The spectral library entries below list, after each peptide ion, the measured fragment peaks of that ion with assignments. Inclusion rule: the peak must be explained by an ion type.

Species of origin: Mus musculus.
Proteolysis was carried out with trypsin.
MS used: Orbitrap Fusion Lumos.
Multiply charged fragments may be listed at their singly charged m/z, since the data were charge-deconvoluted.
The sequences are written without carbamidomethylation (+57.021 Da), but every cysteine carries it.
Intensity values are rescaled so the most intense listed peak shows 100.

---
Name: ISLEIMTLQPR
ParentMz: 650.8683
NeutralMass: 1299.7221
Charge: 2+
moz: [173.128, 175.119, 201.123, 215.139, 226.116, 243.134, 272.171, 296.199, 314.205, 330.165, 400.228, 443.249, 614.359, 745.403, 858.485, 987.528, 1100.606, 1187.642]
int: [7, 11, 27, 11, 8, 14, 28, 16, 7, 18, 9, 25, 47, 100, 76, 63, 15, 21]
ann: ["a2", "y1", "b2", "int TL", "int QP", "int LE", "y2", "b3-H2O", "b3", "int SLE", "y3", "b4", "y5", "y6", "y7", "y8", "y9", "y10"]
How sure: firm

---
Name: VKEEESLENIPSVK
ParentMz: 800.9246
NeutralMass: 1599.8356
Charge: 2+
moz: [147.112, 228.171, 357.215, 430.267, 669.320, 786.431, 792.402, 986.553, 1115.579, 1171.581, 1244.630, 1373.671, 1501.782]
int: [14, 22, 14, 100, 12, 19, 17, 35, 14, 60, 35, 68, 60]
ann: ["y1", "b2", "b3", "y4", "b12-H2O²⁺", "y7", "prec-NH3²⁺", "y9", "y10", "b10", "y11", "y12", "y13"]
How sure: firm